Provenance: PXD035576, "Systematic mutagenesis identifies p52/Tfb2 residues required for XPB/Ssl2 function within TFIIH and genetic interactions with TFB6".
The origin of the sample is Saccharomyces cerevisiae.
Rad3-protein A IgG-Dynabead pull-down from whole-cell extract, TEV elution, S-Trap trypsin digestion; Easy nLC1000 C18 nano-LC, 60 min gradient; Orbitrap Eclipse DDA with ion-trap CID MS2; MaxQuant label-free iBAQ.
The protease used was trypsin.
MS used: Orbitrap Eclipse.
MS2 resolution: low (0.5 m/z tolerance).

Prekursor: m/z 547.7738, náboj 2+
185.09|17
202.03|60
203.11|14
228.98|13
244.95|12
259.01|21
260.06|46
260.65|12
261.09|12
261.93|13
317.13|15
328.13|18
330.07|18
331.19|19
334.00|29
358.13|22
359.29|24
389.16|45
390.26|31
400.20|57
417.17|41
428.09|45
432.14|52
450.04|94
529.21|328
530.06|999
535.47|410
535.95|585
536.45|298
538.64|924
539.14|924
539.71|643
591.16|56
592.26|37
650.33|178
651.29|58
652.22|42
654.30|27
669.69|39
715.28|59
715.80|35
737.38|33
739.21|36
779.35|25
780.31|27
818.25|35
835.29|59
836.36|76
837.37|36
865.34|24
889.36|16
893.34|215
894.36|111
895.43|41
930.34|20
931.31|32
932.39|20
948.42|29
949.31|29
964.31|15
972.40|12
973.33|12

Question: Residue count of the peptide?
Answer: 9 residues in total.

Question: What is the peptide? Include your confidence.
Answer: SNGWFGWLK
Chance of being right: 98%

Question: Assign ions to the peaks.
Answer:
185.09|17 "unassigned"
202.03|60 "b2"
203.11|14 "unassigned"
228.98|13 "unassigned"
244.95|12 "unassigned"
259.01|21 "b3"
260.06|46 "y2"
260.65|12 "unassigned"
261.09|12 "unassigned"
261.93|13 "unassigned"
317.13|15 "unassigned"
328.13|18 "unassigned"
330.07|18 "unassigned"
331.19|19 "unassigned"
334.00|29 "unassigned"
358.13|22 "unassigned"
359.29|24 "unassigned"
389.16|45 "unassigned"
390.26|31 "unassigned"
400.20|57 "unassigned"
417.17|41 "a4"
428.09|45 "b4-NH3"
432.14|52 "unassigned"
450.04|94 "unassigned"
529.21|328 "unassigned"
530.06|999 "unassigned"
535.47|410 "unassigned"
535.95|585 "unassigned"
536.45|298 "unassigned"
538.64|924 "precursor-H2O++"
539.14|924 "unassigned"
539.71|643 "unassigned"
591.16|56 "unassigned"
592.26|37 "unassigned"
650.33|178 "y5"
651.29|58 "y5 iso1"
652.22|42 "unassigned"
654.30|27 "unassigned"
669.69|39 "unassigned"
715.28|59 "unassigned"
715.80|35 "unassigned"
737.38|33 "unassigned"
739.21|36 "unassigned"
779.35|25 "unassigned"
780.31|27 "unassigned"
818.25|35 "b7-NH3"
835.29|59 "b7"
836.36|76 "y6"
837.37|36 "y6 iso1"
865.34|24 "unassigned"
889.36|16 "unassigned"
893.34|215 "y7"
894.36|111 "y7 iso1"
895.43|41 "unassigned"
930.34|20 "b8-H2O"
931.31|32 "b8-NH3"
932.39|20 "b8-NH3 iso1"
948.42|29 "b8"
949.31|29 "unassigned"
964.31|15 "unassigned"
972.40|12 "unassigned"
973.33|12 "unassigned"